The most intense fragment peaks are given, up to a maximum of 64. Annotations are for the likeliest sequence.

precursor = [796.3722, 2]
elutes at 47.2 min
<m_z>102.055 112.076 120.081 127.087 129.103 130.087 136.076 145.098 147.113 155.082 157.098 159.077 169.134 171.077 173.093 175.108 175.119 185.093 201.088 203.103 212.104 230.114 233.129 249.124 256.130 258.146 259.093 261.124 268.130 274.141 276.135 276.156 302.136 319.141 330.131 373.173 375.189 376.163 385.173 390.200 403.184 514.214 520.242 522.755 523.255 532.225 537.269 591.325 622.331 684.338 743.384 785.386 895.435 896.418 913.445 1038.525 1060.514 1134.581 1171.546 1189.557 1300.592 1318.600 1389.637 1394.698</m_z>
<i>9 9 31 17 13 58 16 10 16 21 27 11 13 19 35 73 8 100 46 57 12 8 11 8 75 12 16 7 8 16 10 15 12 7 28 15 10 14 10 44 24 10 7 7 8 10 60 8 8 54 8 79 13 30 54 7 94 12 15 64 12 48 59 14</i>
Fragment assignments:
y1	147.113
y2	276.156
y3	390.200
y4	537.269
y5	684.338
y6	785.386
y7	913.445
y8	1060.514
y9	1189.557
y10	1318.600
y11	1389.637
b2	203.103
b3	274.141
b4	403.184
b5	532.225
y1-18	129.103
y1-17	130.087
y2-18	258.146
y3-17	373.173
y4-17	520.242
y7-18	895.435
y7-17	896.418
y9-18	1171.546
y10-18	1300.592
b2-18	185.093
b3-18	256.130
b4-18	385.173
b5-18	514.214
a2	175.108
a4	375.189
int. TA-28	145.098
int. TA-18	155.082
int. TA	173.093
int. AE	201.088
int. QT-18	212.104
int. QT	230.114
int. TF	249.124
int. EE	259.093
int. FQ	276.135
int. TAE	302.136
int. AEE	330.131
immonium E	102.055
immonium F	120.081
Rank 1: TTAEEFQTFFNEK
ID confidence: confident
Modified residues: none
Precursor mass error: +6.1 ppm
Explained intensity: 85%
Bond coverage: 11 of 12
Neutral mass: 1590.730 Da
Order not shown by the fragments: none

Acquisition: Large felid subfossils from the Japanese Archipelago, long assumed to be tigers, were examined by ancient DNA, palaeoproteomics and radiocarbon dating to resolve their identity. Palaeoproteomics checked ancient bone peptides for lion- or tiger-diagnostic variants, using reference proteomes generated from bones of a modern museum lion and tiger; these runs are the modern reference specimens. Conditions of this sample: organism: Panthera leo; material: bone; setting: modern museum specimen; extract: ammonium bicarbonate extraction, trypsin digestion. The proteins were cleaved with trypsin. Instrument = Orbitrap Exploris 480; fragmentation = HCD.